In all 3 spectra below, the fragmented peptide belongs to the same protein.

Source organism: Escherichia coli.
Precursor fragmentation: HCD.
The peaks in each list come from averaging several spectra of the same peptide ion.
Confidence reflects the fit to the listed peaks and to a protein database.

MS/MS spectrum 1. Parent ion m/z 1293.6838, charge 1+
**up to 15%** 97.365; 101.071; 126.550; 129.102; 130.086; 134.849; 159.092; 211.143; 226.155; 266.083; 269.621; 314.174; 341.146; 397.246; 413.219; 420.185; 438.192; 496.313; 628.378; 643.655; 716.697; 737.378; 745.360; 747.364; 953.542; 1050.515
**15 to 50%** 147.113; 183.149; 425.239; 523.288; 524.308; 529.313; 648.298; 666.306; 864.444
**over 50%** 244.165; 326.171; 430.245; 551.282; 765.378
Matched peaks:
147.11: y1 +K
244.17: y2 +P
430.25: y3 +W
529.31: y4 +V
628.38: y5 +V
953.54: y8 +PID
341.15: b4
438.19: b5 +P
551.28: b6 +I
666.31: b7 +D
765.38: b8 +V
864.44: b9 +V
1050.52: b10 +W
129.10: y1-18
226.16: y2-18
648.30: b7-18
747.36: b8-18
523.29: a6
737.38: a8
183.15: PI-28 internal
211.14: PI internal
314.17: DVV internal
326.17: PID internal
425.24: PIDV internal
524.31: PIDVV internal
159.09: imm W
Sequences that fit:
1. Q[Gln->pyro-Glu]AGTPIDVVWPK	0.99

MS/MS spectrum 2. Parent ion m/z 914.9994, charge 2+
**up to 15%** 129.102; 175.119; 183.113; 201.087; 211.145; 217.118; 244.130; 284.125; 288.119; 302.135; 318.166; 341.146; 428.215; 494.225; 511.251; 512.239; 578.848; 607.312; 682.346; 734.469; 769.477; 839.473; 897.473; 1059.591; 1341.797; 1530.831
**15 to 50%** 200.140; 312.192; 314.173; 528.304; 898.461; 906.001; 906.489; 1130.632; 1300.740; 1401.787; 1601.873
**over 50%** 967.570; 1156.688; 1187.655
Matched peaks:
967.57: y9
1130.63: y10 +Y
1187.66: y11 +G
1300.74: y12 +I
1401.79: y13 +T
1530.83: y14 +E
1601.87: y15 +A
428.22: b4
129.10: y1-18
511.25: b5-18
512.24: b5-17
682.35: b7-17
200.14: a2
906.00: precursor-18^2
906.49: precursor-17^2
201.09: AE internal
284.13: AET-18 internal
302.14: AET internal
Sequences that fit:
1. QVAETIGYPTPNLAARK	0.99

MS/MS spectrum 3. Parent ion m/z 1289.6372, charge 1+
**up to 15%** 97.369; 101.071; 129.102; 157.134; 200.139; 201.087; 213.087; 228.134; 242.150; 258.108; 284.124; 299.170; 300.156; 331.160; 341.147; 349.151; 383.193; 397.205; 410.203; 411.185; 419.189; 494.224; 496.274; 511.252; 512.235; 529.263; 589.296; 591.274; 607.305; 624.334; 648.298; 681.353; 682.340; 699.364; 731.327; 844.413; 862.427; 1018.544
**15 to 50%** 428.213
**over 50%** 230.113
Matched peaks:
230.11: y2 +PN
331.16: y3 +T
591.27: y5 +YP
648.30: y6 +G
228.13: b2 +QV
299.17: b3 +A
428.21: b4 +E
529.26: b5 +T
699.36: b7 +IG
862.43: b8 +Y
410.20: y4-18
624.33: b6-18
681.35: b7-18
682.34: b7-17
844.41: b8-18
101.07: a1
200.14: a2
201.09: AE internal
300.16: VAE internal
419.19: GYPT internal
Sequences that fit:
1. QVAETIGYPTPN	0.95

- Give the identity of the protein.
  Spermidine/putrescine-binding periplasmic protein (potD, P0AFK9).

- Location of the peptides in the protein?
  QAGTPIDVVWPK (238-249), QVAETIGYPTPN (286-297), QVAETIGYPTPNLAARK (286-302).

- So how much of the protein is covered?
  Sequence coverage: 29/348 residues, 8%.